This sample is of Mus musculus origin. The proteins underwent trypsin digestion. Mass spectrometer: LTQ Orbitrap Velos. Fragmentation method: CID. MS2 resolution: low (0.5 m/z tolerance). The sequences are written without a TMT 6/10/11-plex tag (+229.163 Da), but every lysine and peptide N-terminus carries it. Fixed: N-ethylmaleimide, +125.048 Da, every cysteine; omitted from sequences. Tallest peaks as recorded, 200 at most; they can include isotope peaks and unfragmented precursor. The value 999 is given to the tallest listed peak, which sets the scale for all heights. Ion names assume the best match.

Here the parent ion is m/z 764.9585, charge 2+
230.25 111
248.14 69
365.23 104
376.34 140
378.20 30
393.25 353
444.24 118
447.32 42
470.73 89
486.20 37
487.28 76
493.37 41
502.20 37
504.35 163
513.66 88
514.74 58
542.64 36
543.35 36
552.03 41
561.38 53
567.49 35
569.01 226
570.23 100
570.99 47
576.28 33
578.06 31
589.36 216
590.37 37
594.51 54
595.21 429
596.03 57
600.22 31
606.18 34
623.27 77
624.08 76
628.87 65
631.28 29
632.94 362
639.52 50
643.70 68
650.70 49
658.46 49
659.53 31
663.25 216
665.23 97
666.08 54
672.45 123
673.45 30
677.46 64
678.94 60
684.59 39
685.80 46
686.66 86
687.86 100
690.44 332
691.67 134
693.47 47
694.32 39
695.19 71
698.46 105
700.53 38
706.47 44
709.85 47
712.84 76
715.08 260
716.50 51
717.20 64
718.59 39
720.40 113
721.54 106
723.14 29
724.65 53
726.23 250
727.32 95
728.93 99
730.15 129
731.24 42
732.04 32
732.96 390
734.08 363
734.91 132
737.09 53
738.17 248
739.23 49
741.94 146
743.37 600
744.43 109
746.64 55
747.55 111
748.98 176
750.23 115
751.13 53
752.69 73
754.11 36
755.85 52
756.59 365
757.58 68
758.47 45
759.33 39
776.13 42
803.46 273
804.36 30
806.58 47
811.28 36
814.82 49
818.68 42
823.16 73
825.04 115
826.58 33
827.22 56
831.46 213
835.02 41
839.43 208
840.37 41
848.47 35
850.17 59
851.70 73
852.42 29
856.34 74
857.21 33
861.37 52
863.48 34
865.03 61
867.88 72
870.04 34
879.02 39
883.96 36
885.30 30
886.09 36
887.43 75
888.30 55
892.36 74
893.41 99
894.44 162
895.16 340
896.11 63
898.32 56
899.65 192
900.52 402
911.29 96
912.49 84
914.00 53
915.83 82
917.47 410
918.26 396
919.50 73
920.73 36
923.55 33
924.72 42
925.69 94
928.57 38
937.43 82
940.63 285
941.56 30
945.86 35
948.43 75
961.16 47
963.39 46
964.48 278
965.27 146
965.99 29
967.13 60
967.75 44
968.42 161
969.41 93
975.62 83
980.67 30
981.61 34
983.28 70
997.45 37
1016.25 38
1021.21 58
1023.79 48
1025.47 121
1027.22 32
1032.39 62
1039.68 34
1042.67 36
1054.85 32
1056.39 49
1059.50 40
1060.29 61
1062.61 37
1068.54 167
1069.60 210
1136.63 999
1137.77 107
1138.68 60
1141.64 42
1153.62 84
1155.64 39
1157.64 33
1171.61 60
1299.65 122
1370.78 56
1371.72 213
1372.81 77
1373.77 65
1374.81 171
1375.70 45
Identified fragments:
- 365.23: a1
- 376.34: y1
- 393.25: b1
- 487.28: y2-NH3
- 504.35: y2
- 561.38: a3
- 569.01: y7++
- 589.36: b3
- 590.37: b3 isotope
- 672.45: y3-H2O
- 690.44: y3
- 698.46: a4
- 803.46: y4
- 804.36: y4 isotope
- 839.43: b5
- 840.37: b5 isotope
- 923.55: y5-NH3
- 940.63: y5
- 941.56: y5 isotope
- 1025.47: b6
- 1039.68: y6
- 1136.63: y7
- 1137.77: y7 isotope
- 1153.62: b7
Proposed sequence: YPVHLWQK (prob. 99%)
Mods: only the fixed ones
Chemical formula: C69[13C]8H115N15[15N]2O15
Calculated monoisotopic mass: 1527.8968 Da
Error: +3.7 ppm
Share of listed intensity explained: 21%
Bonds covered: 7 of 7
Protein match: Large ribosomal subunit protein bL28m (Mrpl28, Q9D1B9)
Location: 6-13
Species: Mus musculus
Order not fixed by the main ion series: none